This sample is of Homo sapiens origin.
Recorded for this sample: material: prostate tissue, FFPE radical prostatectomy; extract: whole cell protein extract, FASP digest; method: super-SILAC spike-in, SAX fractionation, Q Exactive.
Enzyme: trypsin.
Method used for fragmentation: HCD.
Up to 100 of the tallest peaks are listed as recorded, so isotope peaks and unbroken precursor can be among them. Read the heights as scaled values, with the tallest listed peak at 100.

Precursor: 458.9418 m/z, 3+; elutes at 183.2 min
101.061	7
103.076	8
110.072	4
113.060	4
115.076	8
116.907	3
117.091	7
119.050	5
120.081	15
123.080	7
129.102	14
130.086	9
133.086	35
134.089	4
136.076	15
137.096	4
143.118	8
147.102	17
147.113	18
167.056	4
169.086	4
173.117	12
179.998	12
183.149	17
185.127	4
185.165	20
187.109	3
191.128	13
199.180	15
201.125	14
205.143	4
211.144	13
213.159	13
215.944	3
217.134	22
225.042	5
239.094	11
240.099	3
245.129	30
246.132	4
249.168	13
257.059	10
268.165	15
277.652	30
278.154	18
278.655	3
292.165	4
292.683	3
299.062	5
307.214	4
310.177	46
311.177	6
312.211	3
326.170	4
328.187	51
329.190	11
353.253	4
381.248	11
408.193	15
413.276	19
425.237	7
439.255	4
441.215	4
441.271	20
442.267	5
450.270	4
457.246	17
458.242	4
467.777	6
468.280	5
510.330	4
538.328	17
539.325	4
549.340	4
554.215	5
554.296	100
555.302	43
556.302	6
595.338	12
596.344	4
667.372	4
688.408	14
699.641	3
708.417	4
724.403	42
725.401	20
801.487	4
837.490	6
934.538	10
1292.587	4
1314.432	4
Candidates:
1) LVDLPLGLPFYK, firm
PTMs: none
Molecular formula: C69H107N13O16
Theoretical neutral mass: 1373.7959 Da
Mass error: +5.6 ppm
Share of listed intensity explained: 68%
Bonds covered: 10 of 11
Source protein: E3 ubiquitin-protein ligase TRIP12 (TRIP12, Q14669)
Residues: 1713-1724
Organism: Homo sapiens
Measured neutral mass: 1373.804 Da
Order not fixed by the main ion series: L1-V2
Assigned peaks: y1 = 147.11, y2 = 310.18, y3 = 457.25, y4 = 554.30, y4^2 = 277.65, y5 = 667.37, y6 = 724.40, y7 = 837.49, y8 = 934.54, y8^2 = 467.78, b2 = 213.16, b3 = 328.19, b4 = 441.27, b5 = 538.33, y1-18 = 129.10, y1-17 = 130.09, y2-18 = 292.17, a2 = 185.17, a4 = 413.28, a5 = 510.33, internal-LP-28 = 183.15, internal-LP = 211.14, internal-PF-28 = 217.13, internal-PF = 245.13, internal-PLG = 268.17, internal-DLP = 326.17, internal-LPLG = 381.25, internal-PFY = 408.19, internal-VDLP = 425.24, internal-DLPL = 439.26, immonium F = 120.08, immonium Y = 136.08, internal-PF M+1 = 246.13, y4^2 M+1 = 278.15, y4^2 M+2 = 278.66, y2 M+1 = 311.18, b3 M+1 = 329.19, y8^2 M+1 = 468.28, y4 M+1 = 555.30, y4 M+2 = 556.30, y6 M+1 = 725.40